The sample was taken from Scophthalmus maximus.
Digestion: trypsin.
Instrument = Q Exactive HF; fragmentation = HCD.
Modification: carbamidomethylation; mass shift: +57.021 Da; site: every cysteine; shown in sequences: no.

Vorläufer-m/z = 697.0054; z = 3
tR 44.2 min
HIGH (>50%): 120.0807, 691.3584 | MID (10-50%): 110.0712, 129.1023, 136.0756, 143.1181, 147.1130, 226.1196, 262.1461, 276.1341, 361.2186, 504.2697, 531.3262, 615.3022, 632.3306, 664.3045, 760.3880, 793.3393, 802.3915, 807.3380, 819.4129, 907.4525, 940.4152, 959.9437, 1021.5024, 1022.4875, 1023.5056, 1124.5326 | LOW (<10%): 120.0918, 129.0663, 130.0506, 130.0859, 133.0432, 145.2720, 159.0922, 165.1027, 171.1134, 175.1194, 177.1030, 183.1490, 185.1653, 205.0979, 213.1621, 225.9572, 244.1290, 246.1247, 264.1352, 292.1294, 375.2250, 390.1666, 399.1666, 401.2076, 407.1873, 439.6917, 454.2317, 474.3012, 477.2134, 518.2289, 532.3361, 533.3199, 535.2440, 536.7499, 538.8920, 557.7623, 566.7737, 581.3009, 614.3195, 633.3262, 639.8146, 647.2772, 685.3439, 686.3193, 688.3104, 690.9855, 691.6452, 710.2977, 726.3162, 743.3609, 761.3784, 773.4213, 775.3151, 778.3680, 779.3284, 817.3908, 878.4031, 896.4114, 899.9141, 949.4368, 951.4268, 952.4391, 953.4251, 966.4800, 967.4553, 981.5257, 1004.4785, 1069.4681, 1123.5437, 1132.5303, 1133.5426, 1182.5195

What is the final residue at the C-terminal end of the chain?
Arginine, written R.

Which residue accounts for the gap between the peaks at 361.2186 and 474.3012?
The separation is 113.0826, consistent with leucine or isoleucine (L/I) at residue mass 113.0841.

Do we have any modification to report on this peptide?
No modification to report.

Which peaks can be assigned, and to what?
mz,ion
175.1194,y1 +R
262.1461,y2 +S
361.2186,y3 +V
474.3012,y4 +L
531.3262,y5 +G
691.3584,y6 +C
819.4129,y7 +Q
966.4800,y8 +F
1023.5056,y9 +G
959.9437,y17++
171.1134,b2 +GL
802.3915,y7-NH3
401.2076,y7-H2O++
951.4268,y17-NH3++
949.4368,b9-H2O
143.1181,a2
226.1196,int SVG-H2O
244.1290,int SVG
110.0712,immonium H
120.0807,immonium F
133.0432,immonium C(cam)

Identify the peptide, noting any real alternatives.
GLPCDHSLSVGFQCGLVSR, probability 99%

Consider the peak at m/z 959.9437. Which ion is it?
Peak at m/z 959.9437, assigned y17++: the last 17 residues (PCDHSLSVGFQCGLVSR), charge 2+.

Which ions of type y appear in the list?
y1, y2, y3, y4, y5, y6, y7, y8, y9 and y17.

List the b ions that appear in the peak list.
b2.

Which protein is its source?
Fibulin-1 (SMAX5B_002898, A0A2U9BVH2), residues 104 to 122; number of other genes with the same peptide: 2.